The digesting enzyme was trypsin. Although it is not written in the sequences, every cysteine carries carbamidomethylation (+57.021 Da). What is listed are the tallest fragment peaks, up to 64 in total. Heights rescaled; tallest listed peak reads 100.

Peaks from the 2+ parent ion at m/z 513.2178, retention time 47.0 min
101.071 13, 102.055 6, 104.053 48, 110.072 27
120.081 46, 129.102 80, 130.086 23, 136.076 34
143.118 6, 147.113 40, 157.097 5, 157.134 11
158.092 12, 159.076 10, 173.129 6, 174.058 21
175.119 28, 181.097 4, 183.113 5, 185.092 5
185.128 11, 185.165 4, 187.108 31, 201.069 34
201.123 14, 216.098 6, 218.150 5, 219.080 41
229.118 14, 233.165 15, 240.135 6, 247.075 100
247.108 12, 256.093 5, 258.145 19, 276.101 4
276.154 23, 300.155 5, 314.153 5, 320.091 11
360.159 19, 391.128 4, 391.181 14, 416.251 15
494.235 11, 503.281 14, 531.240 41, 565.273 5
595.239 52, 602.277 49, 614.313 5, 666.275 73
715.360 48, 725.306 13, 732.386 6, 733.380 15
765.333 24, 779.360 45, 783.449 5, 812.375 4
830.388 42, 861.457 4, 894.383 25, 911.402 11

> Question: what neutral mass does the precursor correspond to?
The m/z less the proton mass (1.00728), all multiplied by 2, is 1024.421 Da.

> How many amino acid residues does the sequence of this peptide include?
Number of residues: 9.

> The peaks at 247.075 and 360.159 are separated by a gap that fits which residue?
Gap of 113.084 observed, consistent with residue mass 113.084 for leucine or isoleucine (L/I).

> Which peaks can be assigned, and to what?
147.11 [y1], 276.15 [y2], 391.18 [y3], 595.24 [y5], 666.28 [y6], 779.36 [y7], 894.38 [y8], 247.08 [b2], 360.16 [b3], 129.10 [y1-H2O], 130.09 [y1-NH3], 258.15 [y2-H2O], 531.24 [y5-CH4SO], 602.28 [y6-CH4SO], 715.36 [y7-CH4SO], 830.39 [y8-CH4SO], 219.08 [a2], 276.10 [internal AGM[Oxidation]], 300.16 [internal DLA], 320.09 [internal GM[Oxidation]D], 391.13 [internal AGM[Oxidation]D], 102.06 [imm(E)], 104.05 [imm(M)]

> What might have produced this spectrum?
MDLAGM[Oxidation]DEK (confidence 0.99)

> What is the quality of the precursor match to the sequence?
Calculated m/z: 513.2175; error: +0.5 ppm.